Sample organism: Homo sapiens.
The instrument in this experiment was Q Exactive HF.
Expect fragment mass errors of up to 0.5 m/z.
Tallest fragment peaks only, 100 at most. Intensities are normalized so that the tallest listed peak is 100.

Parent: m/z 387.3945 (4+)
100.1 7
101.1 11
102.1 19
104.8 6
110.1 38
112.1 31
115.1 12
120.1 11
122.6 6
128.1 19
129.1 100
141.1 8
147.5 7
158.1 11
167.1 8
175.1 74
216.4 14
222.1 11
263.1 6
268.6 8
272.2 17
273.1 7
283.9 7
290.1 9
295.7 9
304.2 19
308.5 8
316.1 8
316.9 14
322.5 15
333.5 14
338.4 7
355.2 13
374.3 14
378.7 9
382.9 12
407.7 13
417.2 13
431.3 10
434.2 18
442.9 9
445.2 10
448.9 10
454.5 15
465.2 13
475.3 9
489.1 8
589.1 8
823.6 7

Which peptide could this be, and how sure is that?
KGY(+79.97)PAS(+79.97)PNGY(+79.97)PR [99%]

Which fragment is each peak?
  101.1 a1
  158.1 a2 or y1-NH3
  175.1 y1
  272.2 y2
  431.3 b7^2
  589.1 b10-H3PO4^2

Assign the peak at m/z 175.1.
For m/z 175.1, the assignment is y1: the last residue (R), charge 1+.

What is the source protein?
Bone morphogenetic protein 5 (BMP5, P22003), residues 114 to 125.

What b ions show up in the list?
b7.

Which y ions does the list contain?
y1 and y2.